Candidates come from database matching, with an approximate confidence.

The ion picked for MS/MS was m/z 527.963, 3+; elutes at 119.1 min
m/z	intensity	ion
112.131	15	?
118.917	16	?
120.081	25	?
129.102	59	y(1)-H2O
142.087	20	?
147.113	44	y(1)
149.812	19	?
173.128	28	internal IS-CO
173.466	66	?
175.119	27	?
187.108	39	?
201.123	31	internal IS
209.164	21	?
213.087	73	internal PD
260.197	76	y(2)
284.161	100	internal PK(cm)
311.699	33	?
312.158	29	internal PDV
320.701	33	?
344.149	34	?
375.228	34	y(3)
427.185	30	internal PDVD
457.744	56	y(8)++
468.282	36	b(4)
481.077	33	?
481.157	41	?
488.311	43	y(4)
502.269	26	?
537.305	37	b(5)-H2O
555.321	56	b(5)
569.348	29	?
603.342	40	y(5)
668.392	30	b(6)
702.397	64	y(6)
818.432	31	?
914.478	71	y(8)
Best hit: APK(cm)ISIPDVDLDLK (fair)
Observed mass: 1580.867 Da

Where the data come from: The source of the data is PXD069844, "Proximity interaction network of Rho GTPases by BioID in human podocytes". Sampled organism(s): Homo sapiens. Sample details: material: immortalized podocytes, streptavidin pulldown. Enzyme used for proteolysis: trypsin. Data were collected on Orbitrap Fusion.